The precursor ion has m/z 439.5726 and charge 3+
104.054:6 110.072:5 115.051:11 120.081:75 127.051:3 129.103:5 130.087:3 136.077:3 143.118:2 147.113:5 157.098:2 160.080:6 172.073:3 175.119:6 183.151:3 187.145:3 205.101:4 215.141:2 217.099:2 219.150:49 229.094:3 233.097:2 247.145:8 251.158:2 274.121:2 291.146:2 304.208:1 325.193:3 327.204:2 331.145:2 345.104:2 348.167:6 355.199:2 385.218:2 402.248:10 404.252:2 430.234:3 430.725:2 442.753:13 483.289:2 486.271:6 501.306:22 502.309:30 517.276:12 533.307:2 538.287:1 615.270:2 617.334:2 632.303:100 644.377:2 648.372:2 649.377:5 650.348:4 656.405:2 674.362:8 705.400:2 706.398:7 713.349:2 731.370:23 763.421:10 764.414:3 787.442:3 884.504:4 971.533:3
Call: MTLSPIGGQKER
Estimated probability: 0.90
Bond coverage: 7 of 11
Protein: 30S ribosomal protein S1 (C3Y92_12240, A0A4P6HRL5)
Measured neutral mass: 1315.696 Da
Order not shown by the fragments: M1-T2, G8-E11
Peak labels: y8++ 442.753 | y6+ 674.362 | immonium M 104.054 | y1+ 175.119 | y9++ 486.271 | a2+ 205.101 | y8+ 884.504 | y7+ 787.442 | y9+ 971.533 | b2+ 233.097 | y7-H2O++ 385.218 | y5+ 617.334
Probably co-isolated: GGGGFPTGVK [z=2] - b2+ 115.051 | y1+ 147.113 | b3+ 172.073 | b4+ 229.094 | y4+ 404.252 | y5+ 501.306 | y6+ 648.372 | y7+ 705.400

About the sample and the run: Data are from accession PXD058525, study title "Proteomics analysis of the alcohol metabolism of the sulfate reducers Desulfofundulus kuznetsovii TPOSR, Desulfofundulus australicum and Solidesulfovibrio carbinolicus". The sample: material: cells; genotype: wild type; treatment: electron donor: methanol; dose: 20 mM; medium: sulfate basal medium with cobalt and vitamin B12; time: mid-exponential phase. Proteolytic enzyme: trypsin. Peptides were fragmented with HCD and the spectra were recorded on Orbitrap Exploris 480.